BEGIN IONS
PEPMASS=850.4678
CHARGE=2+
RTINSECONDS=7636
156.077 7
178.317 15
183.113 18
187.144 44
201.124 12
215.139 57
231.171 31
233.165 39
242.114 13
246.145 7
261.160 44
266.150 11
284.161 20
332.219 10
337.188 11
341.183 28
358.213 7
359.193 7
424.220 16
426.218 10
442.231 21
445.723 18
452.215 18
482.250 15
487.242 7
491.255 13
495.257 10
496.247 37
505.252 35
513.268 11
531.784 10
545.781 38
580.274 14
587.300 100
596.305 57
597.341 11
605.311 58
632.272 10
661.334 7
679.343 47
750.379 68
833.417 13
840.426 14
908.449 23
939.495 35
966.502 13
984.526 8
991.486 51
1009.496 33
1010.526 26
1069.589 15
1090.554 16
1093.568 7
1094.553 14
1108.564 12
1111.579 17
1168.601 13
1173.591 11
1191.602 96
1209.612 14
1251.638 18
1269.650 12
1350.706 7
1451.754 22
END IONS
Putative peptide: IFPPAADQVATGTVTIV
Confidence: 0.99
Mods: none | Formula: C78H126N18O24 | Calculated mass: 1698.9192 Da | Mass error: +1.1 ppm | Intensity explained: 26% | Backbone bonds with an ion: 11 of 16 | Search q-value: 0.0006 | Neutral mass: 1698.921 Da | Cleavage: one end was not made by the enzyme | Residues the ladder does not order: I1-F2, P4-A6, D7-Q8, I16-V17
Peak assignments: 231.171 [y2], 233.165 [a2], 261.160 [b2], 266.150 [int(PPA)], 332.219 [y3], 337.188 [int(PPAA)], 358.213 [b3], 359.193 [int(TGTV)], 452.215 [int(PPAAD)], 580.274 [int(PPAADQ)], 597.341 [b6], 840.426 [b8], 939.495 [b9], 1010.526 [b10], 1093.568 [b11-H2O], 1094.553 [b11-NH3], 1111.579 [b11], 1168.601 [b12], 1251.638 [b13-H2O], 1269.650 [b13], 1350.706 [b14-H2O], 1451.754 [b15-H2O]

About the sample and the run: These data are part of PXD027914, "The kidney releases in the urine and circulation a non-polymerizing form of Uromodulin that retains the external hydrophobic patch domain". Sample organism: Homo sapiens. Sample conditions: method: Orbitrap Fusion Lumos, chymotrypsin digest, EThcD. The sample was digested using chymotrypsin. Fragmentation type: HCD.